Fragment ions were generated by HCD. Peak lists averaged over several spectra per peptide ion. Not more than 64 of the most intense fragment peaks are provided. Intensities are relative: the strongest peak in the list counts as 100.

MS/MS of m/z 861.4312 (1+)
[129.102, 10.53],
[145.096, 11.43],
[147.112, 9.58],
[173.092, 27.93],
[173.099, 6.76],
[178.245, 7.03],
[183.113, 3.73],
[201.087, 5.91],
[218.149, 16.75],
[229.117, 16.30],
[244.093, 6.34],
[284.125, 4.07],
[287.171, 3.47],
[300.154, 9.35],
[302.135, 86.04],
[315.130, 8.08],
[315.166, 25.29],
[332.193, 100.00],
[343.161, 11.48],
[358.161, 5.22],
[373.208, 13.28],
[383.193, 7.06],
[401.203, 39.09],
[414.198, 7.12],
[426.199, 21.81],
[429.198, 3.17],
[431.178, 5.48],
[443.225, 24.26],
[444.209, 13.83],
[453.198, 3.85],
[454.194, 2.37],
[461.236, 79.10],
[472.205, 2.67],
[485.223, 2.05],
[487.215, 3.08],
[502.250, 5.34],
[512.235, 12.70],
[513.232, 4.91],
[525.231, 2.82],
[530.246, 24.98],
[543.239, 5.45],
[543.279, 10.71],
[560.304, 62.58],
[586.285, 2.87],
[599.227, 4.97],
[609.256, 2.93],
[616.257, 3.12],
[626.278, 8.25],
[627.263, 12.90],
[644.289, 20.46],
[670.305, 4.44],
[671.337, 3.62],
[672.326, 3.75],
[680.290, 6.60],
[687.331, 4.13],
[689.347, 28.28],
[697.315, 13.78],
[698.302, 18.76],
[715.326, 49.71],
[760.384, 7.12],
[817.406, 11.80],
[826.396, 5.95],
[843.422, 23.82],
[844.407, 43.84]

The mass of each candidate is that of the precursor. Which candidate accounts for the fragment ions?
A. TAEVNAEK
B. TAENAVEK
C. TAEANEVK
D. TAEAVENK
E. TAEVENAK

E; TAEVENAK.

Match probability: 99%
Matched peaks:
147.112	y1
218.149	y2
332.193	y3
461.236	y4
560.304	y5
689.347	y6
760.384	y7
173.092	b2
302.135	b3
401.203	b4
530.246	b5
644.289	b6
715.326	b7
129.102	y1-H2O
443.225	y4-H2O
444.209	y4-NH3
543.279	y5-NH3
671.337	y6-H2O
672.326	y6-NH3
383.193	b4-H2O
512.235	b5-H2O
626.278	b6-H2O
627.263	b6-NH3
697.315	b7-H2O
698.302	b7-NH3
145.096	a2
373.208	a4
502.250	a5
687.331	a7
843.422	p-H2O
844.407	p-NH3
201.087	int. AE
229.117	int. EV
244.093	int. EN
300.154	int. AEV
315.130	int. ENA
343.161	int. VEN
358.161	int. EVE
414.198	int. VENA
429.198	int. AEVE
472.205	int. EVEN
513.232	b5-H2O 13C